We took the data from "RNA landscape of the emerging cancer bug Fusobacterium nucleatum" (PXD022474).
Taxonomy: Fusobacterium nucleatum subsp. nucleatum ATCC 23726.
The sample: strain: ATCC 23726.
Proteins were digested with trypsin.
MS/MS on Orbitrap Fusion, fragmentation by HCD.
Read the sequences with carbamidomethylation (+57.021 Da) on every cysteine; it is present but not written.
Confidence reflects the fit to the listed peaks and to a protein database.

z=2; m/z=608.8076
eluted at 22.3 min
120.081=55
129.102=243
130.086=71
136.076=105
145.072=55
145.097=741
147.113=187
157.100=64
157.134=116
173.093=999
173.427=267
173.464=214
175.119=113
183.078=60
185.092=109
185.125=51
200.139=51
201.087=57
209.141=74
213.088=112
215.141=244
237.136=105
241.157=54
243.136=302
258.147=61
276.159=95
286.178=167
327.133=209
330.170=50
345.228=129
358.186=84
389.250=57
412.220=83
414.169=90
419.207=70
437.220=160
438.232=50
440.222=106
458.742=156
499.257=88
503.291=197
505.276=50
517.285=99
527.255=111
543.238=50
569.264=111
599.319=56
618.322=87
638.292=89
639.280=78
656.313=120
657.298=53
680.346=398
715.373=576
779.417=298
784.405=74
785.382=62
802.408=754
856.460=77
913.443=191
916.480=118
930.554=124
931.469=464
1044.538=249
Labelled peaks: 147.113 (y1 +K); 276.159 (y2 +E); 389.250 (y3 +I); 503.291 (y4 +N); 618.322 (y5 +D); 715.373 (y6 +P); 358.186 (y6^2); 802.408 (y7 +S); 1044.538 (y9 +LE); 173.093 (b2 +TA); 286.178 (b3 +L); 599.319 (b6 +ESP); 129.102 (y1-H2O); 130.086 (y1-NH3); 258.147 (y2-H2O); 784.405 (y7-H2O); 785.382 (y7-NH3); 913.443 (y8-H2O); 145.097 (a2); 213.088 (PD internal); 215.141 (LE-CO internal); 243.136 (LE internal); 327.133 (PDN internal); 330.170 (LES internal); 414.169 (SPDN internal); 440.222 (PDNI internal); 569.264 (PDNIE internal)
Likeliest peptide: TALESPDNIEK - 99%
Mods: none; Bonds covered: 9 of 10; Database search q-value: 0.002; Taxon: Fusobacterium nucleatum; Residues the ladder does not order: T1-A2